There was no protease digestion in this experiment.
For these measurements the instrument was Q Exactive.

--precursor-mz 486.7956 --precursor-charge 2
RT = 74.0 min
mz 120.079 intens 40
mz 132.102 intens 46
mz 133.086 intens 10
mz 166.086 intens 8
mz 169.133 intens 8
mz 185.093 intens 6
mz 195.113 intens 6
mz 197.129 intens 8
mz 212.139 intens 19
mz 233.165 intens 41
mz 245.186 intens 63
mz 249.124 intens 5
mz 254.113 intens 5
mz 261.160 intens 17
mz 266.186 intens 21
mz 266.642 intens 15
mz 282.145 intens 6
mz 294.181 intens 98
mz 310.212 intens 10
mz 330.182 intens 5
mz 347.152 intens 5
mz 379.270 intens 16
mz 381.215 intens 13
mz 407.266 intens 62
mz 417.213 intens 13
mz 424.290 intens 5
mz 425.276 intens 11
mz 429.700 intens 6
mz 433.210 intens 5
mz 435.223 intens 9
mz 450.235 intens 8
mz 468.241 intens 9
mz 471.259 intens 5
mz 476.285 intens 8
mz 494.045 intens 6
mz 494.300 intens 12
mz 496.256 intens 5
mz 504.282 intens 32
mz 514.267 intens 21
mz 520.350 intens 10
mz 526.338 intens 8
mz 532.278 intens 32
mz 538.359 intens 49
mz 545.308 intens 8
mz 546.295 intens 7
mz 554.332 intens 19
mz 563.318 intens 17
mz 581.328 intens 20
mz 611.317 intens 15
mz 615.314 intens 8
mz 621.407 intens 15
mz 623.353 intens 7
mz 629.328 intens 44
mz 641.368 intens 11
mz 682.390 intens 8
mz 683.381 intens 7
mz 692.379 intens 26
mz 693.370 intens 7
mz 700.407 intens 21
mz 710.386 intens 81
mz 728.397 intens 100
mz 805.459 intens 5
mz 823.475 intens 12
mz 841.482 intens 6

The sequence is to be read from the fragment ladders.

The precursor has m/z 486.7956 and charge 2+, which gives a neutral mass of 971.577 Da.

y ladder from the C-terminus, baseline water + proton = 19.018:
y1 132.102: +113.084 = L/I
y2 245.186: +113.084 = L/I
y? 538.359: +293.173 = possibly H + R
Final y -> MH+: 434.22 = residues left unassigned

Here is the b series, read from the N-terminus and starting from a proton (1.007):
b2 261.160: +260.153 = possibly F + L/I
b4 435.223: +174.063 = possibly A + C, or S + S
b5 532.278: +97.055 = P
b6 629.328: +97.050 = P
b7 728.397: +99.069 = V
b8 841.482: +113.085 = L/I
MH+ minus water minus the last b ion: 113.09 = L/I

These singly charged ions give only part of the sequence: {260.153}{174.063}PPVLL. L stands for leucine or isoleucine, which have the same mass.

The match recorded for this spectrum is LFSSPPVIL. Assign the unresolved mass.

260.153 Da is LF, whose residues add up to 260.152.
174.063 Da is SS, whose residues add up to 174.064.
Peptide mass: 971.569 Da (calculated).

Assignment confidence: 99%
Fragment annotation:
b7	728.40
internal PPV	294.18
b7-18	710.39
y2	245.19
internal PPVI	407.27
y5	538.36
y1	132.10
b6	629.33
a2	233.17
Imm-F	120.08
a5	504.28
b5	532.28
b5-18	514.27
a7	700.41
b2	261.16
b6-18	611.32
internal SPPV	381.22
b4-18	417.21
b8-18	823.48
internal PVI	310.21
b4	435.22
internal PV	197.13
internal PV-28	169.13
b8	841.48
internal SP	185.09
internal SPP	282.15
internal PP	195.11
b3-18	330.18